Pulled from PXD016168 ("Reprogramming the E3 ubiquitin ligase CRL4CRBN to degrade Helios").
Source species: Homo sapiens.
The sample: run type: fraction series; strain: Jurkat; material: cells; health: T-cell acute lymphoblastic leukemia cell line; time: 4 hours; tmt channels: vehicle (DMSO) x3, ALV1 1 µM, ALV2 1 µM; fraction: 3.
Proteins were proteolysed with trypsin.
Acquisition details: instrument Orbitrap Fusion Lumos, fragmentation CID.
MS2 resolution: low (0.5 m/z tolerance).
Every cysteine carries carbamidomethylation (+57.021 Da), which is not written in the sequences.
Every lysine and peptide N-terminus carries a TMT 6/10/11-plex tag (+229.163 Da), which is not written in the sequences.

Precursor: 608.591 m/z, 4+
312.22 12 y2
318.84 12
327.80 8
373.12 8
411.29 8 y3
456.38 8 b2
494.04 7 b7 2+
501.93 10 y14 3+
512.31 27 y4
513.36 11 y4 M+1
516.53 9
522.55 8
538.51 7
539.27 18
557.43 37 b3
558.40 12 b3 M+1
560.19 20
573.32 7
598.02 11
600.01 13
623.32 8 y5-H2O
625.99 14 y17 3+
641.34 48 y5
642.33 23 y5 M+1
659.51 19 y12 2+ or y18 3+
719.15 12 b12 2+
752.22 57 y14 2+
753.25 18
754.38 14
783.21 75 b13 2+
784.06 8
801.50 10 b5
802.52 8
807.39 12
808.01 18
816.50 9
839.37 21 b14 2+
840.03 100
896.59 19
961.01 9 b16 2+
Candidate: ILTPFQGQGHGAQLLETVHR (0.99)
Elemental formula: C106[13C]4H176N31[15N]O30 | From protein: Histone acetyltransferase type B catalytic subunit (HAT1, O14929) | Position in protein: 243-262 | Taxon: Homo sapiens | Measured neutral mass: 2430.335 Da | Peptide ends: one end was not made by the enzyme | Order taken from the database: I1-L2, P4-F5, Q8-A12, H19-R20